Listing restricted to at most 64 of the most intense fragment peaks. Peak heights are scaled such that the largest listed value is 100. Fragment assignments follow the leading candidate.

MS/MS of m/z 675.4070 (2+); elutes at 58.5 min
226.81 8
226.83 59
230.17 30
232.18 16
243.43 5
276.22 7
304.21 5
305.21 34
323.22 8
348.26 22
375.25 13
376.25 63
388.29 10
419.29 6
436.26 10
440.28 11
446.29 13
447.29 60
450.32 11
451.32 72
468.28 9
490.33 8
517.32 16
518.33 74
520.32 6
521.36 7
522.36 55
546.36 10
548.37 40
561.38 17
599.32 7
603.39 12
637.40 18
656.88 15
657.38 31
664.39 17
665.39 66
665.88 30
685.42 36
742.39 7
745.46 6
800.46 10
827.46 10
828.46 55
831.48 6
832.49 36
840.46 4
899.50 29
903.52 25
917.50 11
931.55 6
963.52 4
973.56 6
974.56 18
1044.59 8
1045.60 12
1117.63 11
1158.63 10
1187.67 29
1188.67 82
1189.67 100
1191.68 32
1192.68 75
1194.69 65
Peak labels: 451.32 = y1 +K[+304.2071], 522.36 = y2 +A, 685.42 = y3 +Y, 832.49 = y4 +F, 903.52 = y5 +A, 974.56 = y6 +A, 376.25 = b1 +[+304.2071]-A, 447.29 = b2 +A, 518.33 = b3 +A, 665.39 = b4 +F, 828.46 = b5 +Y, 899.50 = b6 +A, 348.26 = a1, 419.29 = a2, 490.33 = a3, 637.40 = a4, 800.46 = a5, 305.21 = intact tag
Likeliest peptide: [+304.2071]-AAAFYAK[+304.2071]
How sure: 99%
Share of listed intensity explained: 43%
Backbone bonds with an ion: 6 of 6
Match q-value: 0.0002
Precursor neutral mass: 1348.799 Da

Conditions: The material is from Bdellovibrio bacteriovorus HD100. The sample: strain: HD100 and K-12 MG1655; material: cell pellet; genotype: wild type; medium: Ca/HEPES buffer. Digest: trypsin. Spectra were acquired on Orbitrap Fusion Lumos.